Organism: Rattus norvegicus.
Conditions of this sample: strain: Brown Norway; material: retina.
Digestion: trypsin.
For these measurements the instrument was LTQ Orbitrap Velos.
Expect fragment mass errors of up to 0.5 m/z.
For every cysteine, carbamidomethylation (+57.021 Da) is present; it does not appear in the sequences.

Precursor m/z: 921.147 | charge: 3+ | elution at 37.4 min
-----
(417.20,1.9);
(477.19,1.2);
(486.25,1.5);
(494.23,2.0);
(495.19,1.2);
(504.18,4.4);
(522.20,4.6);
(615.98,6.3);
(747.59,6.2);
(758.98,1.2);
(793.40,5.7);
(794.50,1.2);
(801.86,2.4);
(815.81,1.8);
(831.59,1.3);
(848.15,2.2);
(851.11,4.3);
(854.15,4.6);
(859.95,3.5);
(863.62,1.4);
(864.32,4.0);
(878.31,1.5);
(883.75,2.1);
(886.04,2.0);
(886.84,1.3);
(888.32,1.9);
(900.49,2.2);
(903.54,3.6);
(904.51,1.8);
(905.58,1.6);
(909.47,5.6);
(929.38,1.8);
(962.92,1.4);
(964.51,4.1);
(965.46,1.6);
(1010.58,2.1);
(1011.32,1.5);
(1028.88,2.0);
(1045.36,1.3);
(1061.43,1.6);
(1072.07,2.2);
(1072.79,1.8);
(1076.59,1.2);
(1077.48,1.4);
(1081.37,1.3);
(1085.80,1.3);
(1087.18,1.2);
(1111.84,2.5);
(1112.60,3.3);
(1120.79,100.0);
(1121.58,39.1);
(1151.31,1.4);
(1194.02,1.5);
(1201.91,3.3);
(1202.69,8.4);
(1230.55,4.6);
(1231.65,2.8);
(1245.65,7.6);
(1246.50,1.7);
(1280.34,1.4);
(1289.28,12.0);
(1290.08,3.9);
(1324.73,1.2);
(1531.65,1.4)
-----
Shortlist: {"LASSYPSQAGVALTANPGPSVPLHSSPR": "confident"}
Mods: none
Calculated monoisotopic mass: 2760.4195 Da
Intensity explained: 55%
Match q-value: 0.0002
Measured neutral mass: 2760.419 Da
Residues whose order the peaks leave open: L1-A2, A9-G10, A12-N16, P17-V21, P22-R28
Peak annotations: a5 = 494.23; b5-H2O = 504.18; b5 = 522.20; y12++ = 615.98; y23+++ = 747.59; y7 = 793.40; y7 iso1 = 794.50; y24+++ = 801.86; y17++ = 851.11; y26+++ = 859.95; y18++ = 900.49; y20++ = 964.51; y21++ = 1028.88; y22++ = 1072.07; y23++ = 1120.79; y12 = 1230.55; y12 iso1 = 1231.65; y26++ = 1289.28